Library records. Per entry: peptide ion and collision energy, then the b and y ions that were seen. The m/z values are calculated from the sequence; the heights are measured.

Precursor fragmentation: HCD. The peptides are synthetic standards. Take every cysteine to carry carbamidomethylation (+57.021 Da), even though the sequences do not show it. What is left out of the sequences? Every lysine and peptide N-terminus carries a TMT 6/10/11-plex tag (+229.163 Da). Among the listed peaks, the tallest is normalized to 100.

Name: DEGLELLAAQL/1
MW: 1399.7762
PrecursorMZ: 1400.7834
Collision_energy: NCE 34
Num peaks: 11
260.16 1 y2+
345.20 16 b1+
474.24 16 b2+
531.26 16 b3+
644.35 27 b4+
773.39 100 b5+
886.47 88 b6+
999.56 65 b7+
1070.59 47 b8+
1141.63 19 b9+
1269.69 8 b10+

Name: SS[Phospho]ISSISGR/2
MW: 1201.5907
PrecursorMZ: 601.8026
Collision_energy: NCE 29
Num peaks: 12
175.12 67 y1+
232.14 16 y2+
317.20 23 b1+
319.17 30 y3+
432.26 16 y4+
484.20 40 b2+
519.29 43 y5+
597.28 9 b3+
606.32 63 y6+
684.32 9 b4+
719.40 100 y7+
1028.49 12 b8+

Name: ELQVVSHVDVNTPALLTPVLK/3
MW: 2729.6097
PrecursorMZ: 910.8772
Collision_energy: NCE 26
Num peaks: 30
343.24 4 y4++
376.28 14 y1+
393.77 4 y5++
489.36 6 y2+
511.80 14 b7++
561.33 22 b8++
588.43 2 y3+
590.90 12 y9++
618.84 35 b9++
668.38 39 b10++
685.48 100 y4+
725.40 45 b11++
775.92 96 b12++
786.53 43 y5+
798.49 6 b5+
824.45 6 b13++
859.97 35 b14++
885.52 6 b6+
899.61 29 y6+
916.51 55 b15++
973.05 45 b16++
1012.70 10 y7+
1022.58 6 b7+
1023.58 43 b17++
1083.73 6 y8+
1121.65 4 b8+
1180.79 47 y9+
1281.83 4 y10+
1395.88 8 y11+
1550.84 4 b12+